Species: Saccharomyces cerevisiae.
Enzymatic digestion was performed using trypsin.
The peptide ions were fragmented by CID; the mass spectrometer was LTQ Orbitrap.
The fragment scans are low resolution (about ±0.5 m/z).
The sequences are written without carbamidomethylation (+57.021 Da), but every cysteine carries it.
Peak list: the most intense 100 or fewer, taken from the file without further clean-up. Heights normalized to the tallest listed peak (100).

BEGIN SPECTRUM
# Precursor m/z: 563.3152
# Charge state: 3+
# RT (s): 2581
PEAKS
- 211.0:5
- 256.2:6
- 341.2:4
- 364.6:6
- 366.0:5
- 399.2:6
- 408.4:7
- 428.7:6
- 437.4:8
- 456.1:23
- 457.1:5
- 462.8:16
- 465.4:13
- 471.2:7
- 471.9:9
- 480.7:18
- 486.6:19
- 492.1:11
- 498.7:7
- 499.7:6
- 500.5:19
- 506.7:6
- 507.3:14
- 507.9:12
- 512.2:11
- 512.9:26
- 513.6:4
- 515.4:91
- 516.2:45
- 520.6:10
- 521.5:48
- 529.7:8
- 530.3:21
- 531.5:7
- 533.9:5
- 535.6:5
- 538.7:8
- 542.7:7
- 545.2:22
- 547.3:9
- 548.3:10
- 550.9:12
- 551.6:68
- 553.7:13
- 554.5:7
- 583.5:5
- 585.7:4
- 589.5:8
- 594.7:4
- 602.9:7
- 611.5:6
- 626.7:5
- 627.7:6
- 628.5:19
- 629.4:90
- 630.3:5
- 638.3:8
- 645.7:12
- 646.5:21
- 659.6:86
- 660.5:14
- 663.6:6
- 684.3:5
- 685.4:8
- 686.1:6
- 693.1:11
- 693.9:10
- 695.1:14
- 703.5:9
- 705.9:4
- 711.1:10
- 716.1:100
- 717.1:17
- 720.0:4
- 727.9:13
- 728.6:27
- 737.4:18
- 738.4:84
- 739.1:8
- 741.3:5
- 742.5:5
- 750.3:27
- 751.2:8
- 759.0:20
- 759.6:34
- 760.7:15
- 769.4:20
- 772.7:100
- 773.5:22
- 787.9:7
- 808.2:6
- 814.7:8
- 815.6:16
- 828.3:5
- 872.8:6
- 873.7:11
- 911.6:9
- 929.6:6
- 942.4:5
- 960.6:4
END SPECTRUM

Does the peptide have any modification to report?
Yes. Reportable: a SILAC label on K3 and a SILAC label on K15.

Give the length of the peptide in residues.
Length: 15 residues.

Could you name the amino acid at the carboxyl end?
Lysine (K)

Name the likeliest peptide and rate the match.
AVK[+4.0251]DLDLNSVESYVK[+4.0251]
P(correct): 99%
Also possible: none close

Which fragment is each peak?
  629.4 y5
  759.6 b7 or y13^2
  728.6 y6
  646.5 b6
  530.3 b10^2
  769.4 b14^2
  628.5 b6-H2O
  500.5 y4
  815.6 y7
  465.4 y8^2
  873.7 b8
  711.1 b13-H2O^2
  471.9 b9-H2O^2
  437.4 b8^2
  408.4 y7^2
  929.6 y8
  630.3 y5 isotope
  960.6 b9
  720.0 b13^2